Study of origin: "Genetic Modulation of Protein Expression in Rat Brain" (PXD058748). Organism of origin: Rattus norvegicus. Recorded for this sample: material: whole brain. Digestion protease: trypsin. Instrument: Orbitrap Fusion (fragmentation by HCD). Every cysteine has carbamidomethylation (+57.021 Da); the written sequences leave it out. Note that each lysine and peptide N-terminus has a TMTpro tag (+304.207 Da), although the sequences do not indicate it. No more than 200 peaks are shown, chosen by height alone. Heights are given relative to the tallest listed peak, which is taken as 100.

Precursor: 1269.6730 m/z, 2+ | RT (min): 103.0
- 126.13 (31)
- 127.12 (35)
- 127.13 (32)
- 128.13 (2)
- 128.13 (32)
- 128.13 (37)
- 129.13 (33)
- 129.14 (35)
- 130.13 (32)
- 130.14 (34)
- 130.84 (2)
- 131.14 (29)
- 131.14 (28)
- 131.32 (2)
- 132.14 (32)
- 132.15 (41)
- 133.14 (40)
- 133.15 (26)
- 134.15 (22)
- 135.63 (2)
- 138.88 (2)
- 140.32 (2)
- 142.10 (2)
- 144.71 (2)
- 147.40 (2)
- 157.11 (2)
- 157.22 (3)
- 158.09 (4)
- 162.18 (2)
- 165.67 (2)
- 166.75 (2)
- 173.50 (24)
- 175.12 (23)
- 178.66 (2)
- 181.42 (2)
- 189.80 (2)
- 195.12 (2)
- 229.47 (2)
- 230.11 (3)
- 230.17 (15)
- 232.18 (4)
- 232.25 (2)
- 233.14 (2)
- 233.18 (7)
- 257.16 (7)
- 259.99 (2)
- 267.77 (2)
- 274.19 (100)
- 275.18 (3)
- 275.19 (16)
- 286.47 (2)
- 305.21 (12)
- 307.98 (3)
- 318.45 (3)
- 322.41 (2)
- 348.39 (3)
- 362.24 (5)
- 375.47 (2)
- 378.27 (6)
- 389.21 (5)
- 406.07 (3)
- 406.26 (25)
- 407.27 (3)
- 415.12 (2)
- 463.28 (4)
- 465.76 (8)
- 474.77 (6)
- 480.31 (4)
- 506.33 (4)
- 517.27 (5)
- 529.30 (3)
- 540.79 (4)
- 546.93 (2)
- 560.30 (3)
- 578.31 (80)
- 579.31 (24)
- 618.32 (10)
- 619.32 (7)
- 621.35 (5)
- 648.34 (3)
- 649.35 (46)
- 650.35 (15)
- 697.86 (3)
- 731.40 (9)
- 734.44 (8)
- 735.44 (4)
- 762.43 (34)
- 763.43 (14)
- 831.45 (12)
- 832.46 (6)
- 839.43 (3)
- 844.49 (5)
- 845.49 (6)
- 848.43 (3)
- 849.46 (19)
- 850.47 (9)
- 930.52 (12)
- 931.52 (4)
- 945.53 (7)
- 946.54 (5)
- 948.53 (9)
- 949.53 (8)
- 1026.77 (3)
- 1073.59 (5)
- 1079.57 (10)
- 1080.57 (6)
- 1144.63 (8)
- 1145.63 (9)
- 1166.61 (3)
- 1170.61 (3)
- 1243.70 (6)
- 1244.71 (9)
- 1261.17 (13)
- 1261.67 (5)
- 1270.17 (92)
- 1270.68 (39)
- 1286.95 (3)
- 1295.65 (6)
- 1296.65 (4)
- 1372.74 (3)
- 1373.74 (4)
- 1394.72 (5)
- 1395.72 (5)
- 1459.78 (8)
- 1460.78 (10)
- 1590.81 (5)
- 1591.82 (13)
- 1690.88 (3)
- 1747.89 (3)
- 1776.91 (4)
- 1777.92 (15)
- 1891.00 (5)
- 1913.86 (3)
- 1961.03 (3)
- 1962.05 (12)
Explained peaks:
| m/z | ion |
|---|---|
| 126.13 | reporter ion |
| 127.12 | reporter ion |
| 127.13 | reporter ion |
| 128.13 | reporter ion |
| 128.13 | reporter ion |
| 128.13 | reporter ion |
| 129.13 | reporter ion |
| 129.14 | reporter ion |
| 130.13 | reporter ion |
| 130.14 | reporter ion |
| 131.14 | reporter ion |
| 131.14 | reporter ion |
| 132.14 | reporter ion |
| 132.15 | reporter ion |
| 133.14 | reporter ion |
| 133.15 | reporter ion |
| 134.15 | reporter ion |
| 157.11 | y1-H2O |
| 158.09 | y1-NH3 |
| 175.12 | y1 |
| 230.11 | internal QT |
| 257.16 | y2-NH3 |
| 274.19 | y2 |
| 275.19 | y2 isotope |
| 305.21 | tag ion |
| 378.27 | a1 |
| 389.21 | y3 |
| 406.26 | b1 |
| 407.27 | b1 isotope |
| 463.28 | b2 |
| 517.27 | y4 |
| 560.30 | b3-H2O |
| 578.31 | b3 |
| 579.31 | b3 isotope |
| 618.32 | y5 |
| 619.32 | y5 isotope |
| 621.35 | a4 |
| 649.35 | b4 |
| 650.35 | b4 isotope |
| 731.40 | y6 |
| 734.44 | a5 |
| 735.44 | a5 isotope |
| 762.43 | b5 |
| 763.43 | b5 isotope |
| 831.45 | b6-H2O |
| 832.46 | b6-H2O isotope |
| 844.49 | y7 |
| 849.46 | b6 |
| 850.47 | b6 isotope |
| 930.52 | b7-H2O |
| 931.52 | b7-H2O isotope |
| 945.53 | y8 |
| 946.54 | y8 isotope |
| 948.53 | b7 |
| 949.53 | b7 isotope |
| 1073.59 | y9 |
| 1079.57 | b8 |
| 1080.57 | b8 isotope |
| 1144.63 | y10 |
| 1145.63 | y10 isotope |
| 1166.61 | b9 |
| 1243.70 | y11 |
| 1244.71 | y11 isotope |
| 1261.17 | precursor-NH3++ |
| 1261.67 | precursor-NH3++ isotope |
| 1295.65 | b10 |
| 1296.65 | b10 isotope |
| 1372.74 | y12 |
| 1373.74 | y12 isotope |
| 1394.72 | b11 |
| 1395.72 | b11 isotope |
| 1459.78 | y13 |
| 1460.78 | y13 isotope |
| 1590.81 | y14 |
| 1776.91 | y16 |
| 1961.03 | y18 |
Proposed sequence: TGDAISVMSEVAQTLLTQDVR
ID confidence: confident
Mods: only the fixed ones
Formula: C101[13C]7H185N27[15N]2O38S
Theoretical neutral mass: 2537.3332 Da
Mass error: -0.7 ppm
Intensity explained: 77%
Cleavages seen: 20 of 20
Species: Rattus norvegicus
Measured neutral mass: 2537.331 Da